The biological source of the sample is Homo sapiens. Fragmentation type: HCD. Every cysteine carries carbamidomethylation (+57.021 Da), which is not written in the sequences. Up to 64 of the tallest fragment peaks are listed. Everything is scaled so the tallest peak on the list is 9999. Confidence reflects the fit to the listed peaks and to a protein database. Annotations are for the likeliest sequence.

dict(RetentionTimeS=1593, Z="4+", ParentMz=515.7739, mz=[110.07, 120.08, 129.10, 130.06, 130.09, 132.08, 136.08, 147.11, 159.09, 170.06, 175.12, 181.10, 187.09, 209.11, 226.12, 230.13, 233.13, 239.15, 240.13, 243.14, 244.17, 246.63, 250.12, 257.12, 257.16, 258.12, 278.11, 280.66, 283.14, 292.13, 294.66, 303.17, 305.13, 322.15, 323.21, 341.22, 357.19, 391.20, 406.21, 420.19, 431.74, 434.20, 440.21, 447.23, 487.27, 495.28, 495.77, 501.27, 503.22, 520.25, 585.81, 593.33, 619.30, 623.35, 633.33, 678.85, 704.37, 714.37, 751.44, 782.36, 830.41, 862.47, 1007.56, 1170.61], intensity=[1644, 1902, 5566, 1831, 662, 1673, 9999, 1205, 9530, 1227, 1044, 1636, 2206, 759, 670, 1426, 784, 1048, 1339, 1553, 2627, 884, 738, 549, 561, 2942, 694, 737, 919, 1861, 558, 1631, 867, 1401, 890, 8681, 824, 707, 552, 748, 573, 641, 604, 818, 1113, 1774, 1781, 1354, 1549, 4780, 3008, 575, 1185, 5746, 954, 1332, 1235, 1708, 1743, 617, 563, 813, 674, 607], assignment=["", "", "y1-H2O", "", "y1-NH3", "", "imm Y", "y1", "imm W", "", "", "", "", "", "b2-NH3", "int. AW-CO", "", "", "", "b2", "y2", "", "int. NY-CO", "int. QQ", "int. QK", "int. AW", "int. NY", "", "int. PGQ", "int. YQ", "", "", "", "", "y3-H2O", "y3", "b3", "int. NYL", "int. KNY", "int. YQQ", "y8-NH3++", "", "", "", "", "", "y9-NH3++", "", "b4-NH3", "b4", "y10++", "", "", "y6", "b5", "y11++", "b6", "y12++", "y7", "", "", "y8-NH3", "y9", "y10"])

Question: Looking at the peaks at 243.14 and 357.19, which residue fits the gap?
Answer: With a residue mass of 114.04, asparagine (N) matches the gap of 114.05.

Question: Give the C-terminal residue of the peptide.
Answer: Lysine, K.

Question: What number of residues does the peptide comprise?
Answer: Number of residues: 17.

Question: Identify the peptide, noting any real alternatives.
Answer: NKNYLAWYQQKPGQPPK (high, 99%)

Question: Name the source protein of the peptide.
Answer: Immunoglobulin kappa variable 4-1 (IGKV4-1, P06312), residues 55 to 71.

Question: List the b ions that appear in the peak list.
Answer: b2, b3, b4, b5 and b6.